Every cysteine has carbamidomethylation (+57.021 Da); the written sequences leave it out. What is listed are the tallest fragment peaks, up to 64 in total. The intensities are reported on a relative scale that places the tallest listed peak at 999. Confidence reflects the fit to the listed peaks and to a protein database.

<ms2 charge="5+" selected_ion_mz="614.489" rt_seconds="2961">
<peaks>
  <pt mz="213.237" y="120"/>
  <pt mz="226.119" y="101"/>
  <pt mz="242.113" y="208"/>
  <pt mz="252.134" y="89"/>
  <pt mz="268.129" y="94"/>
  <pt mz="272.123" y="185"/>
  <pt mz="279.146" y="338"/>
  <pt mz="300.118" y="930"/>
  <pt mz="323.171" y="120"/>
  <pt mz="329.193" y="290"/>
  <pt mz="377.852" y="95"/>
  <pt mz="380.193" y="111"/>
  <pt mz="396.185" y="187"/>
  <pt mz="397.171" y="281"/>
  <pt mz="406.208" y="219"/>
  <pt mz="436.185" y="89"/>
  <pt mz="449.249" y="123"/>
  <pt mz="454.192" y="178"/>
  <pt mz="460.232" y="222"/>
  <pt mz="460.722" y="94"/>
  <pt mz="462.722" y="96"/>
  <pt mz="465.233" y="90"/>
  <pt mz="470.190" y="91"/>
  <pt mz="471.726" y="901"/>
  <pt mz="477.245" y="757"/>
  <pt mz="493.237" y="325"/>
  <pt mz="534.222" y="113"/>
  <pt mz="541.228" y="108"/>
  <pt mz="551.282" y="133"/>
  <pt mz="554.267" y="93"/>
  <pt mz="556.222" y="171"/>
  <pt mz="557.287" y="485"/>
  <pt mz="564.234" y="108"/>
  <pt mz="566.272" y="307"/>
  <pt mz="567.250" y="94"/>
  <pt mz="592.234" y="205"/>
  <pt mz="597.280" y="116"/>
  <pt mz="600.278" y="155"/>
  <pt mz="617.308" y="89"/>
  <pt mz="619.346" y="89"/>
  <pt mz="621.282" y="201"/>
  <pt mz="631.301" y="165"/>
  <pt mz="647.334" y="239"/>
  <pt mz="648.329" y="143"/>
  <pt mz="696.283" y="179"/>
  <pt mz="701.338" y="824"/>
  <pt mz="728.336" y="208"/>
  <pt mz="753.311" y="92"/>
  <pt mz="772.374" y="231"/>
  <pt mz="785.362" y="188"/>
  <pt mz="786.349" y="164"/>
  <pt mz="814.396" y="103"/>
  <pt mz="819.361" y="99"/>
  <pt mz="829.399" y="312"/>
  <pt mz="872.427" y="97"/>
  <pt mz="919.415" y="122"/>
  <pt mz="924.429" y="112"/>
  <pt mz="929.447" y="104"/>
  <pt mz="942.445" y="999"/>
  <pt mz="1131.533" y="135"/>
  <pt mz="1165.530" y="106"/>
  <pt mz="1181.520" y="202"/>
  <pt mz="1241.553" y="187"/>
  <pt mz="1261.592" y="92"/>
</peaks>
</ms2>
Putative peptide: GLP[Oxidation]GPPGAPGPQGFQGPP[Oxidation]GEP[Oxidation]GEP[Oxidation]GASGPMGPR (confidence 0.15) / GLPGPP[Oxidation]GAPGPQGFQGPP[Oxidation]GEP[Oxidation]GEP[Oxidation]GASGPMGPR (confidence 0.05) / GLPGPPGAP[Oxidation]GPQGFQGPP[Oxidation]GEP[Oxidation]GEP[Oxidation]GASGPMGPR (confidence 0.05)
Localization is not certain.
Neutral mass: 3067.409 Da
Peak labels for the first candidate: 942.45 y10+, 300.12 int P[Oxidation]GE, 471.73 y10++, 701.34 y7+, 477.25 int PPGAPG, 557.29 y5+, 279.15 y5++, 493.24 int P[Oxidation]GPPGA, 829.40 y9+, 329.19 y3+, 397.17 int PP[Oxidation]GE, 772.37 y8+, 460.23 y4+, 242.11 int P[Oxidation]GA, 621.28 y13++, 1241.55 y13+, 396.19 int QGPP[Oxidation], 323.17 b4-H2O+, 597.28 y6-NH3+, 924.43 y10-H2O+, 380.19 int PGPQ, 541.23 int P[Oxidation]GEP[Oxidation]GA, 226.12 int PGA, 819.36 y17++, 462.72 y10-H2O++, 268.13 int P[Oxidation]GP, 470.19 int P[Oxidation]GEP[Oxidation]G, 252.13 int GPP

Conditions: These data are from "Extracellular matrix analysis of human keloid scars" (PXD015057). Sample: Homo sapiens. Recorded for this sample: material: dermis (de-epithelialized skin); extract: 4 M guanidine hydrochloride (integral ECM fraction). The digestion used trypsin. Spectra were acquired on Q Exactive.